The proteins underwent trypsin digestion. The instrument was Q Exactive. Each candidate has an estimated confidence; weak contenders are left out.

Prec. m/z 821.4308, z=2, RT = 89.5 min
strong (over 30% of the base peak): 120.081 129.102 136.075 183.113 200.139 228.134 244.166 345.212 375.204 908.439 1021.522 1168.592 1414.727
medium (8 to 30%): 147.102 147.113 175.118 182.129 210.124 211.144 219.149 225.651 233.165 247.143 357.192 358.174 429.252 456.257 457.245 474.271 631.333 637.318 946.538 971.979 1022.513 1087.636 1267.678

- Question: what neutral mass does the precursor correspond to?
  1640.847 Da, the result of (m/z minus 1.00728) times 2.

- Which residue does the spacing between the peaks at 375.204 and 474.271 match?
  The observed gap, 99.067, agrees with the residue mass of valine (V), 99.068.

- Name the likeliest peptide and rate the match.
  * QVFVFLAAEYETPK | 0.99

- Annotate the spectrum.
  a_2 200.14
imm F 120.08
b_2 228.13
b_10 1168.59
y_12 1414.73
y_8 908.44
y_2 244.17
b_3 375.20
imm Y 136.08
y_1-H2O 129.10
y_9 1021.52
y_3 345.21
y_1 147.11
b_2-H2O 210.12
b_4-NH3 457.25
y_5 637.32
b_3-NH3 358.17
VF-CO internal 219.15
b_4-H2O 456.26
b_3-H2O 357.19
b_4 474.27
VF internal 247.14

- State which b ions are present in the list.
  b2, b3, b4 and b10.

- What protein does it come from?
  Signal peptidase complex subunit 3 (LOC101260768, A0A3Q7EN28), residues 79 to 92.

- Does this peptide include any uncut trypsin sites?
  Missed cleavages: none.